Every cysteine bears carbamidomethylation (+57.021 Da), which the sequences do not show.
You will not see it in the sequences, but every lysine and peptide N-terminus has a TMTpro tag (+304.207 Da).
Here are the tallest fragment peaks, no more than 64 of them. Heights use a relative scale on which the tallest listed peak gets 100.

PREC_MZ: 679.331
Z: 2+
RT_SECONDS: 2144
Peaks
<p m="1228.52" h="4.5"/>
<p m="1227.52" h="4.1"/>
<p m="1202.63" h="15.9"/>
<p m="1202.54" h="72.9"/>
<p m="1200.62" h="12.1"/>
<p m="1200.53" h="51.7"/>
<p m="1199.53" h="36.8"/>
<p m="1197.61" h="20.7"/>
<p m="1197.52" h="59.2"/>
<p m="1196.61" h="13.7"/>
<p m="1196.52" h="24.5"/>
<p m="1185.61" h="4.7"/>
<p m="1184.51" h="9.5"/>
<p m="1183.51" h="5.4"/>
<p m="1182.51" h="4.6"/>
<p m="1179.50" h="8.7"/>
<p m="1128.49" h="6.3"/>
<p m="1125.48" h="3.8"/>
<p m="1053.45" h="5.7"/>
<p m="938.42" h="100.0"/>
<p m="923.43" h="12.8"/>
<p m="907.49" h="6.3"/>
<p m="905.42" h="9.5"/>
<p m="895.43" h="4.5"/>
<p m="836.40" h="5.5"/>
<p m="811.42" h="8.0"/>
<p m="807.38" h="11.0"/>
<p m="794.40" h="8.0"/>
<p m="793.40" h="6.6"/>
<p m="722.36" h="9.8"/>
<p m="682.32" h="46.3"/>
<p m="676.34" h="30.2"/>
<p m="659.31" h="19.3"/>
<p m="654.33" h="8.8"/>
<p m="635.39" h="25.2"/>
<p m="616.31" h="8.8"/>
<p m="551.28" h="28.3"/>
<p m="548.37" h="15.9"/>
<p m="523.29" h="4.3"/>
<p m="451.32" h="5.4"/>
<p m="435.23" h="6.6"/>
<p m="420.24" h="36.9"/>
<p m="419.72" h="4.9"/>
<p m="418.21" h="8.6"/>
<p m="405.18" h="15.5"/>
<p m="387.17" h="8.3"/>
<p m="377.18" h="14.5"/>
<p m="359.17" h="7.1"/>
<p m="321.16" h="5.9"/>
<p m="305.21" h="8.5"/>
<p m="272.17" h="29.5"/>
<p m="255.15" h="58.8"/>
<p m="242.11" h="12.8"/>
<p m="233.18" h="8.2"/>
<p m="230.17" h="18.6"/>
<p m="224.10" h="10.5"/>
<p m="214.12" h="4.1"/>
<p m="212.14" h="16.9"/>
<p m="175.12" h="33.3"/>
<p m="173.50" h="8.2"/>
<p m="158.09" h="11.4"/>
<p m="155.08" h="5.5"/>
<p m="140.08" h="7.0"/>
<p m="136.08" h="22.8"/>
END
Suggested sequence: DMMPGSYPR
Estimated confidence: 99%
Mods: only the fixed ones; Molecular formula: C52[13C]7H93N13[15N]2O17S2; Calculated monoisotopic mass: 1356.6491 Da; Share of listed intensity explained: 49%; Observed mass: 1356.647 Da
Identified fragments: 938.42 = y8 | 255.15 = y2-17 | 682.32 = b3 | 420.24 = b1 | 175.12 = y1 | 676.34 = y6 | 272.17 = y2 | 551.28 = b2 | 136.08 = immonium Y | 659.31 = y6-17 | 405.18 = internal-PGSY | 923.43 = b6 | 242.11 = internal-PGS | 158.09 = y1-17 | 807.38 = y7 | 224.10 = internal-PGS-18 | 905.42 = b6-18 | 654.33 = a3 | 418.21 = y3-17 | 305.21 = cleaved tag | 435.23 = y3 | 836.40 = b5 | 155.08 = internal-PG | 895.43 = a6 | 523.29 = a2

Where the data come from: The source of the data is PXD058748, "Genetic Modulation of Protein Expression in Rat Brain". The specimen is from Rattus norvegicus. Enzymatic digestion was performed using trypsin. Instrument: Orbitrap Fusion; fragmentation: HCD.